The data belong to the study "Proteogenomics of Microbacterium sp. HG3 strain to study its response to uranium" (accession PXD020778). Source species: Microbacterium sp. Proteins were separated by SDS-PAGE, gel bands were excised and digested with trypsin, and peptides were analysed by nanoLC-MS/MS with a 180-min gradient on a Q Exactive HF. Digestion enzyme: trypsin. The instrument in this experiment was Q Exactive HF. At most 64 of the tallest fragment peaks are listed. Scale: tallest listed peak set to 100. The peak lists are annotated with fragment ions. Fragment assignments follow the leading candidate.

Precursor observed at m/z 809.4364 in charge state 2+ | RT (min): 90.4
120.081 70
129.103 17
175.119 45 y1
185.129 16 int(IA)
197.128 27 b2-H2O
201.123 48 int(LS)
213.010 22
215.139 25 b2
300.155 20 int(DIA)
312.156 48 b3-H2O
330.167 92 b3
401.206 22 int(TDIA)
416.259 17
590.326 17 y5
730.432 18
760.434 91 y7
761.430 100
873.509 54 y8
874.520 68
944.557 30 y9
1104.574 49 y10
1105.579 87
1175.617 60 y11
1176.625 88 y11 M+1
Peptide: LTDIAC(cam)ALGLSQLSR
Conf.: high
Modifications: carbamidomethylation on C6; Elemental formula: C68H120N20O23S; Cleavages seen: 9 of 14